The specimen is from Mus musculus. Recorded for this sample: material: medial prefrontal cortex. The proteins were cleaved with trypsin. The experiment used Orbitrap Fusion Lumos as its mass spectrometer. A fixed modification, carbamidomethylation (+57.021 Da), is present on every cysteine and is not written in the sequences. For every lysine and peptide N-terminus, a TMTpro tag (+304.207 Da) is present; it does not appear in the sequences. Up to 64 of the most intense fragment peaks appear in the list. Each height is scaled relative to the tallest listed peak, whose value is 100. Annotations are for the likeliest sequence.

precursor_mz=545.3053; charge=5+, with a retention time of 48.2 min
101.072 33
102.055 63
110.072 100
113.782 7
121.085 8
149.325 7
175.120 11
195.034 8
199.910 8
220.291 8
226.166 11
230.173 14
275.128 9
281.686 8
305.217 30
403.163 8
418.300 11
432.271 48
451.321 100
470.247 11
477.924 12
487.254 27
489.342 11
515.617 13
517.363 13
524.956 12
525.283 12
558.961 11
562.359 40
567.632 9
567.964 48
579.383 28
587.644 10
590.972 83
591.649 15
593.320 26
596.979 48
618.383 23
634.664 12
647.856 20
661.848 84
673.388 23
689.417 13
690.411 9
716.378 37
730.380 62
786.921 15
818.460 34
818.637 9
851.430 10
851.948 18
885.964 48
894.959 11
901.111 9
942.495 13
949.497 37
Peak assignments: 451.321: y1, 226.166: y1^2, 579.383: y2, 418.300: b1, 489.342: b2, 618.383: b3, 689.417: b4, 818.460: b5, 949.497: b6, 593.320: b8^2, 661.848: b9^2, 730.380: b10^2, 487.254: b10^3, 786.921: b11^2, 524.956: b11^3, 851.430: b12^2, 567.964: b12^3, 894.959: b13^2, 596.979: b13^3, 634.664: b14^3, 562.359: y2-NH3, 690.411: y3-H2O, 885.964: b13-H2O^2, 942.495: b14-H2O^2, 275.128: internal HH, 101.072: Imm-Q, 102.055: Imm-E, 110.072: Imm-H, 305.217: whole tag
Putative IDs: {"LAEAEMHVHHLESLLEQK": "secure"}
Formula: C108[13C]14H198N28[15N]4O35S
Precursor error: +4.8 ppm
Bonds covered: 15 of 17
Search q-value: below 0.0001
Species: Mus musculus
Neutral mass: 2721.490 Da
Residues whose order the peaks leave open: H7-V8, L15-E16